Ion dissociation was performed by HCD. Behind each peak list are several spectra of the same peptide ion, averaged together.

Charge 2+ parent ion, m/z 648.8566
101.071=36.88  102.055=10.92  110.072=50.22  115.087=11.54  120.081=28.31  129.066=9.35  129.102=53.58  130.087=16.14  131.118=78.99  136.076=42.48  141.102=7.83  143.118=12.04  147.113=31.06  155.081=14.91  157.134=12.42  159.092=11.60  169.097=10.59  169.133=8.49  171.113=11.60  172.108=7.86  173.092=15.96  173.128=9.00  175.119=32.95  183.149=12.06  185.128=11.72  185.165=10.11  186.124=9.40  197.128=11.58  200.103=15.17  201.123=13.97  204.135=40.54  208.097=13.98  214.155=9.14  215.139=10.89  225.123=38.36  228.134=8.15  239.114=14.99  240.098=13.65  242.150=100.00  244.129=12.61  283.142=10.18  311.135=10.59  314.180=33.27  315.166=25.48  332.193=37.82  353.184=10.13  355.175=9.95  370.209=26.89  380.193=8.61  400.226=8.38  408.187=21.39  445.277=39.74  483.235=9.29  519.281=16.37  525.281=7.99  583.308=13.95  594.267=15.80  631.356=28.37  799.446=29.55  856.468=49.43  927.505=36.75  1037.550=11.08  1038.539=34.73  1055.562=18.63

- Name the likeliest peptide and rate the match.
  LQQAGPAWIQGK
Match confidence: 99%

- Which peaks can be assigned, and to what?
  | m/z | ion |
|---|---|
| 147.113 | y1 |
| 204.135 | y2 |
| 332.193 | y3 |
| 445.277 | y4 |
| 631.356 | y5 |
| 799.446 | y7 |
| 400.226 | y7++ |
| 856.468 | y8 |
| 927.505 | y9 |
| 1055.562 | y10 |
| 242.150 | b2 |
| 370.209 | b3 |
| 129.102 | y1-H2O |
| 130.087 | y1-NH3 |
| 186.124 | y2-H2O |
| 314.180 | y3-H2O |
| 315.166 | y3-NH3 |
| 1038.539 | y10-NH3 |
| 225.123 | b2-NH3 |
| 353.184 | b3-NH3 |
| 214.155 | a2 |
| 129.066 | internal AG |
| 141.102 | internal PA-CO |
| 155.081 | internal GP |
| 169.097 | internal PA |
| 172.108 | internal QA-CO |
| 200.103 | internal QA |
| 355.175 | internal PAW |
| 101.071 | imm Q |
| 159.092 | imm W |

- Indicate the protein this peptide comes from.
  Glutathione/L-cysteine transport system ATP-binding/permease protein CydD (cydD, P29018), residues 106 to 117.

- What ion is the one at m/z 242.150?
  m/z 242.150: b2, the first 2 residues (LQ), charge 1+.